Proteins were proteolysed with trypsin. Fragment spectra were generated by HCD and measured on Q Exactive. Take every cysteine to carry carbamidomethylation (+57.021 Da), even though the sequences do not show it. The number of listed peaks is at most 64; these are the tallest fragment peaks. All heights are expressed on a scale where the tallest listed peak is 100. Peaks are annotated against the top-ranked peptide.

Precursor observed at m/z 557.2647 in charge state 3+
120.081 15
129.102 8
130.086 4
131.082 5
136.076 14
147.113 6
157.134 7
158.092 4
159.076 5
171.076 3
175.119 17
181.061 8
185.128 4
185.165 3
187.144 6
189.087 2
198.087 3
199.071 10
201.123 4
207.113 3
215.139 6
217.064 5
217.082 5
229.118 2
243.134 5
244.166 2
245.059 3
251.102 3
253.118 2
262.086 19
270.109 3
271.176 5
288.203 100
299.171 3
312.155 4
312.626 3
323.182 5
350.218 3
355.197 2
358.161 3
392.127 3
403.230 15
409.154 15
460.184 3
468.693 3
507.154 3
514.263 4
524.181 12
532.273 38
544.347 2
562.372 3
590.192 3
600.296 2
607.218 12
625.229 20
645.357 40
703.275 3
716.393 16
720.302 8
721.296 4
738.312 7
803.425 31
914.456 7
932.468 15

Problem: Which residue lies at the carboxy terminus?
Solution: Arginine, R.

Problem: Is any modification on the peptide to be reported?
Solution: Yes, oxidation on M1.

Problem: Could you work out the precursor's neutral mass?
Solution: Multiplying (m/z − 1.00728) by 3 gives a neutral mass of 1668.772 Da.

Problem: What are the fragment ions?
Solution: y1 175.119 | y2 288.203 | y3 403.230 | y4 532.273 | y5 645.357 | y5(2+) 323.182 | y6 716.393 | y7 803.425 | y8 932.468 | b2 262.086 | b3 409.154 | b4 524.181 | b5 625.229 | b6 738.312 | y1-NH3 158.092 | y2-NH3 271.176 | y4-H2O 514.263 | y8-H2O 914.456 | b2-CH4SO 198.087 | b2-NH3 245.059 | b3-NH3 392.127 | b4-CH4SO 460.184 | b4-NH3 507.154 | b5-H2O 607.218 | b6-H2O 720.302 | int(SA-CO) 131.082 | int(AI-CO) 157.134 | int(SA) 159.076 | int(AI) 185.128 | int(TI-CO) 187.144 | int(DT-CO) 189.087 | int(DT-H2O) 199.071 | int(DI-CO) 201.123 | int(TI) 215.139 | int(DT) 217.082 | int(DI) 229.118 | int(IE) 243.134 | int(IED) 358.161 | F immonium 120.081

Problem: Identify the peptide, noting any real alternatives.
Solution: M[Oxidation]NFDTIESAIEDIR
Confidence: secure

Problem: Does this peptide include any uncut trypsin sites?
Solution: Zero.

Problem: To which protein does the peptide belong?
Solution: Riboflavin biosynthesis protein RibBA (ribBA, A3DBL8, Acetivibrio thermocellus), residues 1 to 14.

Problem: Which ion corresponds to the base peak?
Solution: m/z 288.203: y2, the last 2 residues (IR), charge 1+.

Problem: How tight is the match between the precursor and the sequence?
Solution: Since the calculated m/z is 557.2628, the error works out to +3.5 ppm.